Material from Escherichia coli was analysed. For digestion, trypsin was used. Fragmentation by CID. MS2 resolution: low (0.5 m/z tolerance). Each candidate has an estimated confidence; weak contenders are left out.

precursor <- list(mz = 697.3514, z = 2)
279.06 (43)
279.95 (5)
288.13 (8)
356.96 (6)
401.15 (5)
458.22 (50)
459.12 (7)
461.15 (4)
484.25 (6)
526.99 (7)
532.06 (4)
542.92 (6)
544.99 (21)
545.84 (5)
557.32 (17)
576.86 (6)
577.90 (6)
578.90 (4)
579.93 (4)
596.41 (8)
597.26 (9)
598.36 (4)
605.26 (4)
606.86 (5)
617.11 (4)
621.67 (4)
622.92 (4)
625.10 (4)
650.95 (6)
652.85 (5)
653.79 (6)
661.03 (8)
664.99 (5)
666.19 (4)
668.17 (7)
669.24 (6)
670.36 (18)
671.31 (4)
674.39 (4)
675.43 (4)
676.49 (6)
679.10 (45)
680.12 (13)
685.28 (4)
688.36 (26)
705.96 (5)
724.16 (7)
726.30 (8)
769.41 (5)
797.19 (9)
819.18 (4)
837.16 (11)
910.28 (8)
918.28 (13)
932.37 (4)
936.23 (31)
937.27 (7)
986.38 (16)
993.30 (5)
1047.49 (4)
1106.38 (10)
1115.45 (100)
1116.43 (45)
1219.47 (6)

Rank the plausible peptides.
DSGSDM[+31.9898]VLVGLLR
ID confidence: 0.90
Other candidates: nothing close

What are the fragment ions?
y(2) +LR at 288.13, y(3) +L at 401.15, y(4) +G at 458.22, y(5) +V at 557.32, y(6) +L at 670.36, y(7) +V at 769.41, y(9) +DM[+31.9898] at 1047.49, y(11)²⁺ +GS at 596.41, b(6) at 625.10, b(7) +V at 724.16, b(8) +L at 837.16, b(9) +V at 936.23, b(10) +G at 993.30, b(11) +L at 1106.38, b(12) +L at 1219.47, b(8)-H2O at 819.18, b(9)-H2O at 918.28, parent-H2O²⁺ at 688.36, y(4) isotope at 459.12, y(6) isotope at 671.31, b(9) isotope at 937.27

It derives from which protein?
Hypoxanthine phosphoribosyltransferase (hpt, P0A9M2), residues 31 to 43.

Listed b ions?
b6, b7, b8, b9, b10, b11 and b12.

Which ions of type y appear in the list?
y2, y3, y4, y5, y6, y7, y9 and y11.

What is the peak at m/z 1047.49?
You are looking at y(9) at m/z 1047.49, which corresponds to the last 9 residues (DMVLVGLLR), charge 1+.